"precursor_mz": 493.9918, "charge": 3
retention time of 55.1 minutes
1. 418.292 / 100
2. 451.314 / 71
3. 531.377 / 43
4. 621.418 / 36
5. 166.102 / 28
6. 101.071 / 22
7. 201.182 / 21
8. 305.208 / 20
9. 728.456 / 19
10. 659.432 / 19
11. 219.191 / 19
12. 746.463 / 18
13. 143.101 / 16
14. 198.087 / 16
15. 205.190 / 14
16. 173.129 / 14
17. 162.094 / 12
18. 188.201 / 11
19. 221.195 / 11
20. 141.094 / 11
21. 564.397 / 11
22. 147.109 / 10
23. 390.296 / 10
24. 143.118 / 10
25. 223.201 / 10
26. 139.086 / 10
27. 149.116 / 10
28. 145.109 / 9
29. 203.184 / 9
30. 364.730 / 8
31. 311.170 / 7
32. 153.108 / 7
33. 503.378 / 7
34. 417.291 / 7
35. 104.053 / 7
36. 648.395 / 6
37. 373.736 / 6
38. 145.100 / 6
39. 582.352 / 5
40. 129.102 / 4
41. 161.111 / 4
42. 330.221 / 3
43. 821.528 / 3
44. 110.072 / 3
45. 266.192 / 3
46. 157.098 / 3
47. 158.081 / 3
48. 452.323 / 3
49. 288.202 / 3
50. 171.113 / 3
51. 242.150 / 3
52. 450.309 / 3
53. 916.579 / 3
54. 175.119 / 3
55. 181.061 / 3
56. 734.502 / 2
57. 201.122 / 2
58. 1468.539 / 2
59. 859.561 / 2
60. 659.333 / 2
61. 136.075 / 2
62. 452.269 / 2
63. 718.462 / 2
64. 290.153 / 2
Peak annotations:
451.314	y1
564.397	y2
621.418	y3
734.502	y4
821.528	y5
418.292	b1
531.377	b2
659.432	b3
746.463	b4
859.561	b5
916.579	b6
728.456	b4-H2O
390.296	a1
503.378	a2
143.118	int LG-CO
171.113	int LG
173.129	int SL-CO
201.122	int SL
242.150	int LQ
101.071	imm Q
305.208	cleaved tag
Peptide: [iTRAQ8plex]-LLQSLGLK[iTRAQ8plex] (confidence 99%)
Mods: an iTRAQ 8-plex tag on the N-terminus and an iTRAQ 8-plex tag on K8; Precursor error: -7.4 ppm; Matched intensity: 56%; Bond coverage: 7 of 7; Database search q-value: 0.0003

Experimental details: The peptides result from digestion with trypsin. Mass spectrometer used: Q Exactive.